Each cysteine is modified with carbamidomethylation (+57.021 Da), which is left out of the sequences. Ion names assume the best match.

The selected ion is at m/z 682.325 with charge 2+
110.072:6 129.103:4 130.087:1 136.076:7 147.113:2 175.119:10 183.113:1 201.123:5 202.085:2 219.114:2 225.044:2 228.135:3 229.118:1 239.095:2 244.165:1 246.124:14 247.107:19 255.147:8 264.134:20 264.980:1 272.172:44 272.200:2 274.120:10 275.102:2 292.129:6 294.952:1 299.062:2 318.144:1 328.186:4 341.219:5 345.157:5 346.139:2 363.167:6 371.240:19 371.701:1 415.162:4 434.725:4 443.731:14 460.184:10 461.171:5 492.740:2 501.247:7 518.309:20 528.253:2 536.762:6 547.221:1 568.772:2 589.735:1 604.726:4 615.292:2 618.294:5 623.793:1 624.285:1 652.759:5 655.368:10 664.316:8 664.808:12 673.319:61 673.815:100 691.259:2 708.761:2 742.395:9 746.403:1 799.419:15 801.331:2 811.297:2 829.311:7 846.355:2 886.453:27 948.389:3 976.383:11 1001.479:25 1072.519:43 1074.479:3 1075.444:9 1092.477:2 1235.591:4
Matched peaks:
y1: 175.12
y2: 272.17
y3: 371.24
y4: 518.31
y5: 655.37
y6: 742.40
y6²⁺: 371.70
y7: 799.42
y8: 886.45
y8²⁺: 443.73
y9: 1001.48
y9²⁺: 501.25
y10: 1072.52
y10²⁺: 536.76
y11: 1235.59
y11²⁺: 618.29
b2: 292.13
b3: 363.17
b10: 1092.48
y2-NH3: 255.15
y8-H2O²⁺: 434.73
y10-NH3²⁺: 528.25
b2-H2O: 274.12
b2-NH3: 275.10
b3-H2O: 345.16
b3-NH3: 346.14
b4-H2O: 460.18
b4-NH3: 461.17
b8-NH3: 829.31
b8-NH3²⁺: 415.16
b9-NH3: 976.38
b10-NH3: 1075.44
a2: 264.13
precursor-H2O²⁺: 673.32
precursor-NH3²⁺: 673.82
Imm-H: 110.07
Imm-Y: 136.08
Suggested sequence: QYADSGSHFVPR
Estimated probability: 99%
Molecular formula: C60H86N18O19 | Theoretical neutral mass: 1362.6317 Da | Bond coverage: 11 of 11 | From protein: Ataxin-1 (ATXN1, P54253) | Protein positions: 292-303 | Protein's organism: Homo sapiens | Observed mass: 1362.635 Da

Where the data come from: The sample was prepared from Homo sapiens. MS/MS fragmentation: HCD.